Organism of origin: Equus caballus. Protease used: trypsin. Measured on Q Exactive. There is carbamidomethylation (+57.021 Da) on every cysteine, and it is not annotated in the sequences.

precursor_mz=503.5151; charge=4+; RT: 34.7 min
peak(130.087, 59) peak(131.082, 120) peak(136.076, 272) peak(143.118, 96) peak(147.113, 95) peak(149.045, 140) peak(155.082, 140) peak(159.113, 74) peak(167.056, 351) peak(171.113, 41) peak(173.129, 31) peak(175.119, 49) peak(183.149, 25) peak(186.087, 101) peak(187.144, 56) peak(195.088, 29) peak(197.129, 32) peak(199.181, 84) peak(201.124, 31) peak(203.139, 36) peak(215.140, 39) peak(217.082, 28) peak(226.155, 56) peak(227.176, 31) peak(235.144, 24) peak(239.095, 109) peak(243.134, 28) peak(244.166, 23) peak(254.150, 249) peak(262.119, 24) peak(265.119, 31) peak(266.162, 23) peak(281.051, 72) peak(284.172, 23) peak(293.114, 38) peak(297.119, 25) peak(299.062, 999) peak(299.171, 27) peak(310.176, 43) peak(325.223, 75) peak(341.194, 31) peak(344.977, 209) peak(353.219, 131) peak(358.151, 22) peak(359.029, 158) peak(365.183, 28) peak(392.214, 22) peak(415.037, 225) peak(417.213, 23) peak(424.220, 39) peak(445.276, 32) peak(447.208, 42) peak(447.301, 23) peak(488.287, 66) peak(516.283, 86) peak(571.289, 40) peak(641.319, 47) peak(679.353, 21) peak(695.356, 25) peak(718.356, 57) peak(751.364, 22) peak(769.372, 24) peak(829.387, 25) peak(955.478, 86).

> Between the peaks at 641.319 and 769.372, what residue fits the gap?
The gap amounts to 128.053; the matching residue is glutamine (Q) at residue mass 128.059.

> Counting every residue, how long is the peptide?
18 residues long.

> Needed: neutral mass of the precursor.
Result 2010.031 Da; calc: (m/z − 1.00728) × 4.

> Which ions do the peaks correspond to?
147.113  y1
284.172  y2
341.194  y3
641.319  y5
769.372  y6
955.478  y8
155.082  b2
254.150  b3
353.219  b4
516.283  b5
130.087  y1-NH3
266.162  y2-H2O
226.155  a3
325.223  a4
488.287  a5
299.171  int. GQL
358.151  int. HYG
136.076  immonium Y

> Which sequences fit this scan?
  PGVVYEGQLISVQHYGHK (99%)

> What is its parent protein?
Fibronectin (FN1, Q28377), residues 673 to 690.

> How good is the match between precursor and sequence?
Calculated m/z: 503.5154; error: -0.5 ppm.